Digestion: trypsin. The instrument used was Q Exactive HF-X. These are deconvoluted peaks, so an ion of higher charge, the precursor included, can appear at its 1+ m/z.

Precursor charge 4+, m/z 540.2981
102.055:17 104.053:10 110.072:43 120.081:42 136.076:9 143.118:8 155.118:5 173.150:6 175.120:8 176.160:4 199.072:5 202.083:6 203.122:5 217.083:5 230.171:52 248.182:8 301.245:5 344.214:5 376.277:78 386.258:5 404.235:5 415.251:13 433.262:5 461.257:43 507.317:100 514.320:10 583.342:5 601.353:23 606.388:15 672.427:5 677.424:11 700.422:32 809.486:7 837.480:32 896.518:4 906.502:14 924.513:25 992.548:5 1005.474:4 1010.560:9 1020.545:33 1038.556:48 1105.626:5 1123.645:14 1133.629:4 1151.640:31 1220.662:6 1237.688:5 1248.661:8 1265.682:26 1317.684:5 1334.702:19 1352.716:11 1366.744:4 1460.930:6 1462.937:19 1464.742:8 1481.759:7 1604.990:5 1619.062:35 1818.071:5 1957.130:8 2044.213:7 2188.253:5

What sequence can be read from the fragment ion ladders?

Precursor m/z = 540.2981, charge = 4+, neutral mass = 2157.163 Da.

From a start of water plus a proton (19.018), the y ions read from the C-terminal end:
y1 376.277: +357.259 = K(+229.16)
y2 507.317: +131.040 = M
y3 606.388: +99.071 = V
y4 677.424: +71.036 = A
MH+ minus the last y ion: 1480.75 = a stretch that the mass alone does not identify

For the b series, read from the N-terminus and start from a proton (1.007):
b1 344.214: +343.207 = N with the terminal +229.16
b2 415.251: +71.037 = A
b3 514.320: +99.069 = V
b4 601.353: +87.033 = S
b5 700.422: +99.069 = V
b6 837.480: +137.058 = H
b7 924.513: +87.033 = S
b8 1038.556: +114.043 = N
b9 1151.640: +113.084 = L/I
b10 1265.682: +114.042 = N
b11 1352.716: +87.034 = S
b12 1481.759: +129.043 = E

The matching peptide is (+229.16)-NAVSVHSNLNSEAVMK(+229.16); 2157.162 Da is its calculated mass. These steps cannot tell L from I.

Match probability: 99%
Fragment assignments:
- y2+, 507.32
- y1+, 376.28
- tag ion, 230.17
- b8+, 1038.56
- immonium H, 110.07
- b8-H2O+, 1020.55
- b6+, 837.48
- b5+, 700.42
- b9+, 1151.64
- b10+, 1265.68
- b7+, 924.51
- b4+, 601.35
- b11-H2O+, 1334.70
- immonium E, 102.06
- y3+, 606.39
- b7-H2O+, 906.50
- a9+, 1123.65
- b2+, 415.25
- b11+, 1352.72
- y4+, 677.42
- immonium M, 104.05
- b3+, 514.32
- a8+, 1010.56
- b12-NH3+, 1464.74
- b10-NH3+, 1248.66
- a6+, 809.49
- b12+, 1481.76
- internal SN, 202.08
- b4-H2O+, 583.34
- internal SE-H2O, 199.07
- b1+, 344.21
- internal SE, 217.08
- a10+, 1237.69
- a5+, 672.43
- a7+, 896.52
- b9-H2O+, 1133.63